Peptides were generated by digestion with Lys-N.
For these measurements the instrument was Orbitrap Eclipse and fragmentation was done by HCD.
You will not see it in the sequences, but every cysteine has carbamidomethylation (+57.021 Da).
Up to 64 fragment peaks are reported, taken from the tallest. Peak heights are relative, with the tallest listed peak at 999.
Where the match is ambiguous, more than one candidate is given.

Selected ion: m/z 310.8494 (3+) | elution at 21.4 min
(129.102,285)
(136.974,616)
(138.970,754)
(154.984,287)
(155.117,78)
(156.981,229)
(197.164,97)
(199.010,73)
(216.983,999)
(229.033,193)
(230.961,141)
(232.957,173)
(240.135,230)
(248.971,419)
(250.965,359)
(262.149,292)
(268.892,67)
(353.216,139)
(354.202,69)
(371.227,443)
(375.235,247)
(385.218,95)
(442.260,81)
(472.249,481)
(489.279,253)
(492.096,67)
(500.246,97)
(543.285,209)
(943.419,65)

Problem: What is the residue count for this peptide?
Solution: 8 residues.

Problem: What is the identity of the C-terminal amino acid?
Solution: Serine, S.

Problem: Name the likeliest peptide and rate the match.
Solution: KELANIRS
Assignment confidence: confident, 99%

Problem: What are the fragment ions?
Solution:
b2-H2O	240.135
y2	262.149
b3-H2O	353.216
b3-NH3	354.202
b3	371.227
y3	375.235
b4	442.260
y4-NH3	472.249
y4	489.279
y5-NH3	543.285

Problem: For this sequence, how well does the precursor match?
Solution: With a calculated m/z of 310.8504, the error comes to -3.3 ppm.

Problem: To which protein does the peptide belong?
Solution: AP-2 complex subunit alpha-1 (AP2A1, O95782), residues 35 to 42 (not unique: other genes encoding it, 1).

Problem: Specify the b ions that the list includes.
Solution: b3 and b4.